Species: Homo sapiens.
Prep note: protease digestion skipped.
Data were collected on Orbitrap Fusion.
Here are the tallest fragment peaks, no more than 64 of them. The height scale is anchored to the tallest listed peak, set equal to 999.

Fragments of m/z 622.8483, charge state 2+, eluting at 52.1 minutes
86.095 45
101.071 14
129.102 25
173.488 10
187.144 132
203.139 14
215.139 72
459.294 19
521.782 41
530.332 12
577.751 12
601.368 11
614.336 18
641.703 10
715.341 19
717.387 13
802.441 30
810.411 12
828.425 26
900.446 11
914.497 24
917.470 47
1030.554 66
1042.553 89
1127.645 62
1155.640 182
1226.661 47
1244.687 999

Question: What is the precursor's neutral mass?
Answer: 1243.682 Da. Working: subtract the proton mass 1.00728 from the m/z, then multiply by 2.

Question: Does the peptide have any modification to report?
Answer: No, nothing to report.

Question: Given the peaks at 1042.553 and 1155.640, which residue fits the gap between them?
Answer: For a gap of 113.087, the match is leucine or isoleucine (L/I), with residue mass 113.084.

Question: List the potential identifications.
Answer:
1. TLIDNSAAKQLA - very strong

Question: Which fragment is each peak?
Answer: 86.095 imm(L/I), 101.071 imm(Q), 187.144 a2, 203.139 y2, 215.139 b2, 459.294 y4, 521.782 b10^2, 530.332 y5, 601.368 y6, 614.336 precursor-17^2, 802.441 y8, 900.446 y9-17, 914.497 b9, 917.470 y9, 1030.554 y10, 1042.553 b10, 1127.645 a11, 1155.640 b11, 1244.687 precursor

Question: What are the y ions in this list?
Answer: y2, y4, y5, y6, y8, y9 and y10.